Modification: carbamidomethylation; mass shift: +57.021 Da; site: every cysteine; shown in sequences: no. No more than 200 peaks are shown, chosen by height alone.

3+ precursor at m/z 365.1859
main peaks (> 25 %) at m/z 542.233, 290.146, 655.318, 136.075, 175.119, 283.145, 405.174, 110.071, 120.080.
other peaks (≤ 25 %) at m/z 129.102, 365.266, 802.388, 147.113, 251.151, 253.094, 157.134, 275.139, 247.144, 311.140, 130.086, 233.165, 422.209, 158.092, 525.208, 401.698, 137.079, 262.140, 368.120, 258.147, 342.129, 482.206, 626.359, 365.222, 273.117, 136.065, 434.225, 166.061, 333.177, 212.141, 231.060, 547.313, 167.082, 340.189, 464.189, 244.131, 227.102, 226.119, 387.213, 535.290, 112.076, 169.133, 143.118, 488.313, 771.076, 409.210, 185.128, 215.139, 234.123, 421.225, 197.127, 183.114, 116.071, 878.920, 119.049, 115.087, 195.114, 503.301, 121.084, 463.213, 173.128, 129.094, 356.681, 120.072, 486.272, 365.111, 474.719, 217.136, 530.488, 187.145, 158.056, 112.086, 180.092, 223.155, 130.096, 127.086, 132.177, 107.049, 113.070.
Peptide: KYFLHDDR [99%]
Calculated monoisotopic mass: 1092.5352 Da
Bond coverage: 6 of 7
Precursor neutral mass: 1092.536 Da
Order not fixed by the main ion series: K1-Y2
Annotation:
m/z 110.07: imm. H
m/z 112.09: imm. R-NH3
m/z 120.08: imm. F
m/z 121.08: imm. F M+1
m/z 136.08: imm. Y
m/z 137.08: imm. Y M+1
m/z 158.09: y(1)-NH3
m/z 175.12: y(1)
m/z 223.16: int(LH-CO)
m/z 231.06: int(DD)
m/z 251.15: int(LH)
m/z 253.09: int(HD)
m/z 273.12: y(2)-NH3
m/z 275.14: b(2)-NH3
m/z 283.15: int(YF-CO)
m/z 290.15: y(2)
m/z 311.14: int(YF)
m/z 368.12: int(HDD)
m/z 401.70: y(6)(2+)
m/z 405.17: y(3)
m/z 421.23: b(3)-H2O
m/z 422.21: b(3)-NH3
m/z 474.72: y(7)-NH3(2+)
m/z 525.21: y(4)-NH3
m/z 535.29: b(4)-NH3
m/z 542.23: y(4)
m/z 655.32: y(5)
m/z 802.39: y(6)

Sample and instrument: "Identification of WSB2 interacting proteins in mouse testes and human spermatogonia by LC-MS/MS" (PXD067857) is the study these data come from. Species listed for the study: Homo sapiens and Mus musculus. Experimental condition: material: testis lysate; treatment: control IgG pull-down. The peptides come from proteins digested with trypsin. Data acquired on Orbitrap Fusion Lumos. Processing: isotope clusters collapsed and converted to charge 1; other peaks left as measured.